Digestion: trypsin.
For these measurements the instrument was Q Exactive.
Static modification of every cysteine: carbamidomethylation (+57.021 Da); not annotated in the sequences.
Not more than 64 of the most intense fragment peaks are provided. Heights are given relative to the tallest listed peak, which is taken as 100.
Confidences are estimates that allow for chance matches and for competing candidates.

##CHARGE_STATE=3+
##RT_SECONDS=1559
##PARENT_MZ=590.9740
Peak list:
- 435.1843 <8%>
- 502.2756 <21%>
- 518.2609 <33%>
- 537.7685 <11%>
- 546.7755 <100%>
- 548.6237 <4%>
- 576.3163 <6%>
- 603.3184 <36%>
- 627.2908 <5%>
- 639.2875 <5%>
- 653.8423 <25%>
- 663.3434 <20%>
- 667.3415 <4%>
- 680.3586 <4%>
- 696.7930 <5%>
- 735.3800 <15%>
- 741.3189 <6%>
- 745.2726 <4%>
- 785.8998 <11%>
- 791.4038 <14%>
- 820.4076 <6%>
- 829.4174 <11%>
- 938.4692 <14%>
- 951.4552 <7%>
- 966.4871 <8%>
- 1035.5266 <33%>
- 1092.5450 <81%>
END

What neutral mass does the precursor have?
The value is 1769.900 Da, the product of (m/z − 1.00728) and 3.

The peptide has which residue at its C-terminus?
R = arginine.

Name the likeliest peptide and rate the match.
ISTYTIGPFQSSKGER
Match confidence: firm
Not ruled out: none close

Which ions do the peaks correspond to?
y9 2+ at 518.26, y10-H2O 2+ at 537.77, y10 2+ at 546.78, y5 at 576.32, y11 2+ at 603.32, y12 2+ at 653.84, y6 at 663.34, y13 2+ at 735.38, y14 2+ at 785.90, y7 at 791.40, y15-H2O 2+ at 820.41, y15 2+ at 829.42, y8 at 938.47, y9 at 1035.53, y10 at 1092.55

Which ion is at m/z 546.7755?
m/z 546.7755 is labelled y10 2+, which refers to the last 10 residues (GPFQSSKGER), charge 2+.

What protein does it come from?
Heat shock 70 kDa protein 14 (HSP70-14, Q9S7C0), residues 462 to 477; number of other genes with the same peptide: 7.

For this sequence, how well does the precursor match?
The m/z calculates to 590.9722, so the error is +3.0 ppm.